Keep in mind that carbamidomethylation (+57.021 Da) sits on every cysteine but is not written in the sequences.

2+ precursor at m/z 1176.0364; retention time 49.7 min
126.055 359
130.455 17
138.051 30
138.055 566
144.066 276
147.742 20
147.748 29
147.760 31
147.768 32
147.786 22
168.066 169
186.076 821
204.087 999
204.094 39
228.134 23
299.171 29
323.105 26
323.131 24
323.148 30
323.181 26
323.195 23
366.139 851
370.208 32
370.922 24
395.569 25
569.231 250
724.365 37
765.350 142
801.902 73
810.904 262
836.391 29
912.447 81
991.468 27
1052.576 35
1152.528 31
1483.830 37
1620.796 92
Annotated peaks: y5+ 569.231, y7+ 765.350, y8+ 836.391, y12+ 1152.528, b2+ 228.134, b3+ 299.171, b4+ 370.208, b12+ 1052.576, HexNAc fragment 138.055, HexNAc fragment 144.066, HexNAc-2H2O 168.066, HexNAc-H2O 186.076, HexNAc 204.087, HexHexNAc 366.139, Y0++ 810.904, Y1++ 912.447, Y0+ 1620.796
Shortlist:
  VQAAVGTSAAPVPSDNH + O-linked sugar of composition HexNAc2Hex2 (+730.264 Da) (site open) [good, 90%]
Precursor neutral mass: 2350.058 Da

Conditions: Source species: Homo sapiens. Serum digested with trypsin after RapiGest, reduction and alkylation; C18 cleanup; neuraminidase desialylation; Jacalin lectin weak affinity chromatography for T/Tn glycopeptides; high-pH fractionation; Orbitrap Fusion HCD DDA. Conditions of this sample: material: serum; depletion: top 12 abundant proteins depleted; extract: Jacalin lectin enrichment (T/Tn glycopeptides), high-pH fractionated. The protease here was trypsin. The spectra come from Orbitrap Fusion, and fragmentation was by HCD.